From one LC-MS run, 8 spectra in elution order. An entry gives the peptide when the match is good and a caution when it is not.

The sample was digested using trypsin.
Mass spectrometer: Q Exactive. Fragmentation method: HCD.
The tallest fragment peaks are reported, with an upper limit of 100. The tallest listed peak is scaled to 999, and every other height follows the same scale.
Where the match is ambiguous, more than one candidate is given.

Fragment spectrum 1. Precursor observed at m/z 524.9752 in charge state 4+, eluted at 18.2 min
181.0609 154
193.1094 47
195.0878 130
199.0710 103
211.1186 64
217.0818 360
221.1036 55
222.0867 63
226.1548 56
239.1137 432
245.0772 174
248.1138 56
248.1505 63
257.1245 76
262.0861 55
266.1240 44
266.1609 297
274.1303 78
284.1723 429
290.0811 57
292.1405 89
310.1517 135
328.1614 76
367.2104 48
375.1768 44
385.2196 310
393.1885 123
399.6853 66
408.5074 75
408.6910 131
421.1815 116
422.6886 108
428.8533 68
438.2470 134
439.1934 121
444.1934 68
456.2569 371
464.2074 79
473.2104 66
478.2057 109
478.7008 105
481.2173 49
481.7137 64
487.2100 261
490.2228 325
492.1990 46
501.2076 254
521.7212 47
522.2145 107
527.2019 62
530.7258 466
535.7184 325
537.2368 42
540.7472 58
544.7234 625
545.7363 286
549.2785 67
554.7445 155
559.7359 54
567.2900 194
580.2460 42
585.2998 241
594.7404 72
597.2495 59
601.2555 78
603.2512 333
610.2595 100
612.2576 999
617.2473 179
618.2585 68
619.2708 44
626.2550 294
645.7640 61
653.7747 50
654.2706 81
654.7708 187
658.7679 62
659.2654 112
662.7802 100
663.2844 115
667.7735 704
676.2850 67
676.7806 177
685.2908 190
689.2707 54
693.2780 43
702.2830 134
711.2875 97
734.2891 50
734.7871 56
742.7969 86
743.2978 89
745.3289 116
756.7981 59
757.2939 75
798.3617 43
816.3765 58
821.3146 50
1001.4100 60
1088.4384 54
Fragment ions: 217.0818 -> a2; 245.0772 -> b2; 266.1609 -> y2-H2O; 284.1723 -> y2; 292.1405 -> internal ATH-H2O; 310.1517 -> internal ATH; 367.2104 -> y3-H2O; 385.2196 -> y3; 438.2470 -> y4-H2O; 439.1934 -> internal EATH; 456.2569 -> y4; 492.1990 -> b7-H2O 2+; 501.2076 -> b7 2+; 535.7184 -> b8-H2O 2+; 544.7234 -> b8 2+; 567.2900 -> y5-H2O; 585.2998 -> y5; 597.2495 -> y10-NH3 2+; 617.2473 -> b9-H2O 2+; 626.2550 -> b9 2+; 667.7735 -> b10-H2O 2+; 676.7806 -> b10 2+; 693.2780 -> b5; 745.3289 -> y6; 756.7981 -> b11 2+; 757.2939 -> b11 2+ isotope; 821.3146 -> b12 2+; 1001.4100 -> b7; 1088.4384 -> b8
Best match: DEYERH(+57.02)NSYTC(+57.02)EATHK [55%]; or DEYE(+57.02)RHNSYTC(+57.02)EATHK [10%]; or (+57.02)-DEYERHNSYTC(+57.02)EATHK [5%]
Localization is not certain.

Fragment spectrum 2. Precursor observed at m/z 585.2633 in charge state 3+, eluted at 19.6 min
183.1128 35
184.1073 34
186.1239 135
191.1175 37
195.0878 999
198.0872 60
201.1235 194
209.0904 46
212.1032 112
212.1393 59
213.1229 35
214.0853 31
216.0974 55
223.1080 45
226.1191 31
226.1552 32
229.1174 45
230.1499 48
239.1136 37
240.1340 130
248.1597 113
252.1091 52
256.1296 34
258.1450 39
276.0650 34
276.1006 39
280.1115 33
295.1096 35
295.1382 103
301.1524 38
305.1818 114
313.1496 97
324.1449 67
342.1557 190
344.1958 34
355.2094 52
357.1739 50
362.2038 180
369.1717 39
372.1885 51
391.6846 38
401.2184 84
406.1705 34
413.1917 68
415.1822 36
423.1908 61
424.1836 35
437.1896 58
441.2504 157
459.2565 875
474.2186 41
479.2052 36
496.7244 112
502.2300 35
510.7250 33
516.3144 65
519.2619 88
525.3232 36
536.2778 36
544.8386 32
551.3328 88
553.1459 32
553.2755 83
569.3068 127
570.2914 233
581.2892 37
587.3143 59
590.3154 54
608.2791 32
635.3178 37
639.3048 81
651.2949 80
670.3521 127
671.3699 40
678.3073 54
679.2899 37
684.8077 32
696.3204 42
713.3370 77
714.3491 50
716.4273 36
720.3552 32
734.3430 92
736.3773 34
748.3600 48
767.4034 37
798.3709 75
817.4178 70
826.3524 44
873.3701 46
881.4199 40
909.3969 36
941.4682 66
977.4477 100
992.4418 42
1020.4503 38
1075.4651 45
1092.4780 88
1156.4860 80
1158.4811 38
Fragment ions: 195.0878 -> b2; 198.0872 -> internal GGT-H2O; 212.1032 -> internal PGG; 216.0974 -> internal GGT; 226.1191 -> internal QP; 230.1499 -> y2-H2O; 248.1597 -> y2; 276.0650 -> internal DC(+57.02); 276.1006 -> internal M(+15.99)Q; 295.1096 -> internal FM(+15.99); 301.1524 -> internal K(+57.02)D; 305.1818 -> y3; 313.1496 -> internal PGGT; 324.1449 -> b3-H2O; 342.1557 -> b3; 344.1958 -> y4-H2O; 357.1739 -> b6 2+; 362.2038 -> y4; 372.1885 -> internal AK(+57.02)D; 413.1917 -> b4; 437.1896 -> b7 2+; 441.2504 -> y5-H2O; 459.2565 -> y5; 510.7250 -> b8 2+; 569.3068 -> y6-H2O; 570.2914 -> y6-NH3; 581.2892 -> b5-NH3; 587.3143 -> y6; 670.3521 -> y7-CH4SO; 696.3204 -> b6-NH3; 713.3370 -> b6; 734.3430 -> y7; 817.4178 -> y8-CH4SO; 873.3701 -> b7; 881.4199 -> y8; 977.4477 -> y9-CH4SO; 992.4418 -> a8; 1020.4503 -> b8; 1092.4780 -> y10-CH4SO; 1156.4860 -> y10
Best match: GHFAK(+57.02)DC(+57.02)FM(+15.99)QPGGTK [70%]

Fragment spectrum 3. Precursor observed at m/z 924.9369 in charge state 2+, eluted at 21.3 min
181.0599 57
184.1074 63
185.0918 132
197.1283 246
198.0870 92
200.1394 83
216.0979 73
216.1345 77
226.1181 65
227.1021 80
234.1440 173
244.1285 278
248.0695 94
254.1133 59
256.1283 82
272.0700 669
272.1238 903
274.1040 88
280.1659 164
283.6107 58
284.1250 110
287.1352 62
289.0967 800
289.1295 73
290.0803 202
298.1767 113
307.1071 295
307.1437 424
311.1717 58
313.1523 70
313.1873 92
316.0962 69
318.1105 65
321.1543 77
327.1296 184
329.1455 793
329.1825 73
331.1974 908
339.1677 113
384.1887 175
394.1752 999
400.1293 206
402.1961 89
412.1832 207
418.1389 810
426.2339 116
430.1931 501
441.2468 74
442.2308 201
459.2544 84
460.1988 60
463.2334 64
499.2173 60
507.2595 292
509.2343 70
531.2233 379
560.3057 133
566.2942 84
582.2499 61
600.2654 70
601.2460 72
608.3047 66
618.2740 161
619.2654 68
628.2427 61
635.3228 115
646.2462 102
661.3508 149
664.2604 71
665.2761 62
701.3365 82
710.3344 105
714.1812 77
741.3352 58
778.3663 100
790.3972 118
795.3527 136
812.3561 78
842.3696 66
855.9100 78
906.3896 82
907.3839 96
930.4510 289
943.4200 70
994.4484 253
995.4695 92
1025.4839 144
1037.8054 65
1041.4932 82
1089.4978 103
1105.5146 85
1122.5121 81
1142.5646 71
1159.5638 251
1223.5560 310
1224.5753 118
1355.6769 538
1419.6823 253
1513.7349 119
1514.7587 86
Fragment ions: 216.1345 -> y2-H2O; 234.1440 -> y2; 244.1285 -> a2; 254.1133 -> b2-H2O; 256.1283 -> internal GTP; 272.1238 -> b2; 274.1040 -> internal DGT; 280.1659 -> internal TPV-H2O; 287.1352 -> internal TQG; 298.1767 -> internal TPV; 311.1717 -> internal VTQ-H2O; 313.1523 -> internal QPS; 313.1873 -> y3-H2O; 329.1455 -> b3; 329.1825 -> internal VTQ; 331.1974 -> y3; 402.1961 -> a4; 412.1832 -> b4-H2O; 426.2339 -> internal PVTQ; 430.1931 -> b4; 441.2468 -> y4-H2O; 442.2308 -> y4-NH3; 459.2544 -> y4; 509.2343 -> b5-H2O; 560.3057 -> y5; 608.3047 -> b6-H2O; 661.3508 -> y6; 701.3365 -> y13-H2O 2+; 710.3344 -> y13 2+; 790.3972 -> y7; 930.4510 -> y9-CH4SO; 994.4484 -> y9; 1122.5121 -> y10; 1159.5638 -> y11-CH4SO; 1223.5560 -> y11; 1355.6769 -> y13-CH4SO; 1419.6823 -> y13
Best match: (+57.02)-VDGTPVTQGM(+15.99)ETTQPSK [65%]; or VD(+57.02)GTPVTQGM(+15.99)ETTQPSK [5%]
Localization is not certain.

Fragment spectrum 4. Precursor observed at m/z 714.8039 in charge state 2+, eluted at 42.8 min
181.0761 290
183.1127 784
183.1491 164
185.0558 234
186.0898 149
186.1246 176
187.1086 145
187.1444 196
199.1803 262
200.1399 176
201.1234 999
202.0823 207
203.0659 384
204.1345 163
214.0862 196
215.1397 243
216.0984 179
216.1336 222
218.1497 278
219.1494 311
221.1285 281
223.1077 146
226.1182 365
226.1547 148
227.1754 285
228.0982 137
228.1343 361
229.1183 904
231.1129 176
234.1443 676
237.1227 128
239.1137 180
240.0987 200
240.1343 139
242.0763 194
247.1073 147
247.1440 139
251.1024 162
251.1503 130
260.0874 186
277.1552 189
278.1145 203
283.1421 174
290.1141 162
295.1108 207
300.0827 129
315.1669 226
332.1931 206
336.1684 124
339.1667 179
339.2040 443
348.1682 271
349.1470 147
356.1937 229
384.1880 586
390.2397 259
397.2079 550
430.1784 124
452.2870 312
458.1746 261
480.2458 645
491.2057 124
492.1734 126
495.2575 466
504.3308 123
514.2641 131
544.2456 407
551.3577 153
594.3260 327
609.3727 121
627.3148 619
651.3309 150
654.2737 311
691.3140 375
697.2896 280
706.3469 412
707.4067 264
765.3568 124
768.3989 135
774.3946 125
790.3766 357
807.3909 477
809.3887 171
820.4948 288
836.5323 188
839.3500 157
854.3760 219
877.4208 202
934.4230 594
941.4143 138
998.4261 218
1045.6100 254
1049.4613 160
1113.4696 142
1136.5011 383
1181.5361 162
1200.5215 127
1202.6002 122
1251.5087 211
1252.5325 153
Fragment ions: 201.1234 -> a2; 216.1336 -> y2-H2O; 229.1183 -> b2; 234.1443 -> y2; 397.2079 -> y3; 480.2458 -> y4-CH4SO; 491.2057 -> y8-NH3 2+; 544.2456 -> y4; 627.3148 -> y5-CH4SO; 691.3140 -> y5; 790.3766 -> y6-CH4SO; 854.3760 -> y6; 941.4143 -> y7; 998.4261 -> y8; 1049.4613 -> y9-CH4SO; 1113.4696 -> y9
Best match: LDSDGSYFM(+15.99)YSK [99%]
Modifications: oxidation on M9
Elemental formula: C63H89N13O23S
Cleavage: one end was not made by the enzyme

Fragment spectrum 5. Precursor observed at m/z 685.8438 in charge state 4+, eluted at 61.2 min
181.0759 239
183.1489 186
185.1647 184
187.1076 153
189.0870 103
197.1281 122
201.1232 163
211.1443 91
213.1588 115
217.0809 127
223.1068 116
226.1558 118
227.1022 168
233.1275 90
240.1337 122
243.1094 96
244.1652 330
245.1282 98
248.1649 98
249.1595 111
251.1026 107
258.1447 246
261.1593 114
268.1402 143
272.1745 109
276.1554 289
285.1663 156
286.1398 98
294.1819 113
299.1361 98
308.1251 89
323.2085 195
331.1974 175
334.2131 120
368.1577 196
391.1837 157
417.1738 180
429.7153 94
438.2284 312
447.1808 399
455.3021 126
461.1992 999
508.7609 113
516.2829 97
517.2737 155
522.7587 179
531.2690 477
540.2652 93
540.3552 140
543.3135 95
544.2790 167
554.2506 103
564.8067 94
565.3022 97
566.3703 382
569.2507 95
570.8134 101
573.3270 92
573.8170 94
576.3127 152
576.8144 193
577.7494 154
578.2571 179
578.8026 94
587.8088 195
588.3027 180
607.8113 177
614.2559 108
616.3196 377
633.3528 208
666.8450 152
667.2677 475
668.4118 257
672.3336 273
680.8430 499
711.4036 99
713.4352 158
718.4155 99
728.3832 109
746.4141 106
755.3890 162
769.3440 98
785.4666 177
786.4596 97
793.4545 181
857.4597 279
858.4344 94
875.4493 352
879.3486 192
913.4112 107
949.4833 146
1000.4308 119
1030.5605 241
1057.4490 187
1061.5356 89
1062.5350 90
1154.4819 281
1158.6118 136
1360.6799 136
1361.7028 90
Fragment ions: 258.1447 -> y2-H2O; 268.1402 -> b2-NH3; 276.1554 -> y2; 285.1663 -> b2; 299.1361 -> internal PGSG; 391.1837 -> y3; 429.7153 -> b8-NH3 2+; 438.2284 -> b8 2+; 522.7587 -> b9-NH3 2+; 531.2690 -> b9 2+; 554.2506 -> y4; 577.7494 -> y11 2+; 578.8026 -> b10-H2O 2+; 587.8088 -> b10 2+; 607.8113 -> b11-NH3 2+; 616.3196 -> b11 2+; 672.3336 -> b12-NH3 2+; 680.8430 -> b12 2+; 718.4155 -> a7; 728.3832 -> b7-H2O; 746.4141 -> b7; 769.3440 -> y6; 858.4344 -> b8-NH3; 875.4493 -> b8; 1000.4308 -> y9; 1057.4490 -> y10; 1061.5356 -> b9; 1062.5350 -> b9 isotope; 1154.4819 -> y11; 1360.6799 -> b12
Best match: QRPGHGLEWIGEILPGSGSTNYN(+0.98)EK [98%]
Modifications: deamidation on N23
Elemental formula: C120H182N34O40

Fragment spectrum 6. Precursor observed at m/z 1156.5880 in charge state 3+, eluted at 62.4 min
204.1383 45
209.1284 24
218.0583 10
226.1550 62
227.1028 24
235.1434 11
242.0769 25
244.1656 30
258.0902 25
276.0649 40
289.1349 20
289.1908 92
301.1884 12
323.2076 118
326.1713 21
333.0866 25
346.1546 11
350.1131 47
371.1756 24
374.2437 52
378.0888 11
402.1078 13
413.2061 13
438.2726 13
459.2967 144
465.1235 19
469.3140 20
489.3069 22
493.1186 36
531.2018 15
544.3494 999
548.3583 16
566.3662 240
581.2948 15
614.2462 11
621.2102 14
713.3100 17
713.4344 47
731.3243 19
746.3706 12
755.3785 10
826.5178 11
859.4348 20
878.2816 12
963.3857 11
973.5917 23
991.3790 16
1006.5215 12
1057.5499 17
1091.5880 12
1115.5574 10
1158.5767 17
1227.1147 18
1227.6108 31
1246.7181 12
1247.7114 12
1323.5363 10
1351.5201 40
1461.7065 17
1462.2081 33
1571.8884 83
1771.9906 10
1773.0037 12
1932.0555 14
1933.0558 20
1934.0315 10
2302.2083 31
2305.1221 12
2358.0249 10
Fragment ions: 244.1656 -> y5 2+; 374.2437 -> y4; 544.3494 -> y6; 1461.7065 -> b29 2+; 1462.2081 -> b29 2+ isotope; 2302.2083 -> y22-NH3
Best match: VDGEAFAGGSAKGTQLVLGSN(+0.98)RM(+15.99)IPGFEDGLVGAK as its M+2 isotope [40%]; or VDGEAFAGGSAKGTQ(+0.98)LVLGSNRM(+15.99)IPGFEDGLVGAK as its M+2 isotope [10%]; or FLQPM(+15.99)IDGRFFGTMALTEPHAGSSLSDIRTR [10%]; or VDGEAFAGGSAKGTQLVLGSNRM(+15.99)IPGFEDGLVGAK as its M+3 isotope [5%]

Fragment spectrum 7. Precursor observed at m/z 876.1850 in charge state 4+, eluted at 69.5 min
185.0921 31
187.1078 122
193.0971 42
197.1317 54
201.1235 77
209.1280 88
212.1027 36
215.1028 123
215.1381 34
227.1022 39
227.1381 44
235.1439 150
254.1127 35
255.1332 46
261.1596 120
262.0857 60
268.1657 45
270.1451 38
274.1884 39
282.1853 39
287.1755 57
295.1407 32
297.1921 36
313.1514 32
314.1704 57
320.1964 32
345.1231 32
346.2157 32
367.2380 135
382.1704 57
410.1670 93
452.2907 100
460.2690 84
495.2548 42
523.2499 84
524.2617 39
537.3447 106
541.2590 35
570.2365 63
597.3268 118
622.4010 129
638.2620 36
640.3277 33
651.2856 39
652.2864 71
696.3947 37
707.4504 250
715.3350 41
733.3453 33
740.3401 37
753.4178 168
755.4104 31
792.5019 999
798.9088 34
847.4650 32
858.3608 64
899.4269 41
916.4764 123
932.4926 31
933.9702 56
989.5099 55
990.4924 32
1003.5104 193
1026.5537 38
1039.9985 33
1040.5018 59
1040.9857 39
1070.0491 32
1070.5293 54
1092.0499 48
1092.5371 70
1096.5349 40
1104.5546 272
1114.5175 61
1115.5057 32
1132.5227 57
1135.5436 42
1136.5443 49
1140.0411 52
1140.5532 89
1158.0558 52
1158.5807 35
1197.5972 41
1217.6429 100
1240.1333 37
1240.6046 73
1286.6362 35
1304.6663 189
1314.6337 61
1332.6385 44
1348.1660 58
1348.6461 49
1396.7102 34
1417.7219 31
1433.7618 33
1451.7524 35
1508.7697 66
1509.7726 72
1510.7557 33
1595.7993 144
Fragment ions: none
Best match: not identified

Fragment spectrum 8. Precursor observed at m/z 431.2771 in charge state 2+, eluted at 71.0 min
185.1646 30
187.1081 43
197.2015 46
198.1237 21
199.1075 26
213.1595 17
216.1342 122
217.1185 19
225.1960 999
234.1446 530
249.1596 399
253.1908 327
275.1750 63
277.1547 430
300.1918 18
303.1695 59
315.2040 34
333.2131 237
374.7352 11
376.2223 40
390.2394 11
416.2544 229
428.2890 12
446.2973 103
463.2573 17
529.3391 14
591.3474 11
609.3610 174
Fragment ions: 185.1646 -> internal LV-CO; 187.1081 -> internal VS; 213.1595 -> internal LV; 216.1342 -> y2-H2O; 217.1185 -> y2-NH3; 225.1960 -> a2; 234.1446 -> y2; 249.1596 -> internal IY-CO; 253.1908 -> b2; 277.1547 -> internal IY; 300.1918 -> internal LVS; 315.2040 -> y3-H2O; 333.2131 -> y3; 376.2223 -> internal YLV; 390.2394 -> internal IYL; 416.2544 -> b3; 428.2890 -> y4-H2O; 446.2973 -> y4; 463.2573 -> internal YLVS; 529.3391 -> b4; 591.3474 -> y5-H2O; 609.3610 -> y5
Best match: (+26.02)-LIYLVSK [90%]
Modifications: an acetaldehyde adduct on the N-terminus
Species: Homo sapiens